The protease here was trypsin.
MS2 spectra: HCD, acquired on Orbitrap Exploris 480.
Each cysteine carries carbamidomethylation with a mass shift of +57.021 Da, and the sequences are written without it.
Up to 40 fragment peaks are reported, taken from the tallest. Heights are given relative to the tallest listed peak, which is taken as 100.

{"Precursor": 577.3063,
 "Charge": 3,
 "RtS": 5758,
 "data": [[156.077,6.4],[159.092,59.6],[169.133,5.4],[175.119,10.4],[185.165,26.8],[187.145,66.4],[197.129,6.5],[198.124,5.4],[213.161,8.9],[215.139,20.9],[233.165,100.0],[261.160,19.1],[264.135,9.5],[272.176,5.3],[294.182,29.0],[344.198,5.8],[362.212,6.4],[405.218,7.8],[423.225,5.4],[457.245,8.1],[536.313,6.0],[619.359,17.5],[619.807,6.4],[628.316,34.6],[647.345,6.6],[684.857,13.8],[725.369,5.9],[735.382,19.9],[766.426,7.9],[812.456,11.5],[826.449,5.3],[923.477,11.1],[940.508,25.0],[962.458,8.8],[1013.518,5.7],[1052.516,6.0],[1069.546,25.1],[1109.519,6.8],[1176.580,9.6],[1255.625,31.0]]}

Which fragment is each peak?
y2 +FK 294.18; y3 +Y 457.25; y7 940.51; y8 +E 1069.55; y9 +W 1255.63; y9 2+ 628.32; y10 2+ +L 684.86; y11 2+ +T 735.38; b2 +FI 261.16; b3 +T 362.21; y6-NH3 2+ 405.22; y7-NH3 923.48; y8-NH3 1052.52; y9-NH3 2+ 619.81; b3-H2O 344.20; a2 233.17; int. IT-CO 187.15; int. IT-H2O 197.13; int. IT 215.14; immonium W 159.09

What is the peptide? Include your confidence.
FITLWENNRVYFK
Probability: 0.99